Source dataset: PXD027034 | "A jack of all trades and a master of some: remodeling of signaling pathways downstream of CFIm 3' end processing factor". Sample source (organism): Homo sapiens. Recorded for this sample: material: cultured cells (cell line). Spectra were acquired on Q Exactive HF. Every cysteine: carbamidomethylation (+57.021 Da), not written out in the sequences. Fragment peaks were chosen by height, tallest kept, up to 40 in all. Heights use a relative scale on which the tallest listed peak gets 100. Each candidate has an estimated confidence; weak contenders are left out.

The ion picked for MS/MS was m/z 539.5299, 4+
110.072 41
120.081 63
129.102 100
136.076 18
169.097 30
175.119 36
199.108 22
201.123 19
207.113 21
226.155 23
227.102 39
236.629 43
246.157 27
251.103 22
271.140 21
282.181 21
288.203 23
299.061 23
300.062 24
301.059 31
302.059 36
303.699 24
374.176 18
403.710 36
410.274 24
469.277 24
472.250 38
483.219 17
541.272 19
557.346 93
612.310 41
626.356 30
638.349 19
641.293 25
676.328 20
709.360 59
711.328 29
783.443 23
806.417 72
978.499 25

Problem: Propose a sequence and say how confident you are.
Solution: KPALFPEPAKTAPPAS(+79.97)PEAR
Match confidence: secure

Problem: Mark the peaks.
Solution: 175.119 (y_1), 246.157 (y_2), 472.250 (y_4), 236.629 (y_4^2+), 676.328 (y_19^3+), 226.155 (b_2), 410.274 (b_4), 557.346 (b_5), 783.443 (b_7), 626.356 (b_12^2+), 541.272 (y_5-H3PO4), 271.140 (y_5-H3PO4^2+), 612.310 (y_6-H3PO4), 709.360 (y_7-H3PO4), 806.417 (y_8-H3PO4), 403.710 (y_8-H3PO4^2+), 978.499 (y_10-H3PO4), 169.097 (PA internal), 199.108 (PE-CO internal), 227.102 (PE internal), 282.181 (PAL internal), 374.176 (FPE internal), 469.277 (PAKTA internal), 120.081 (imm. F)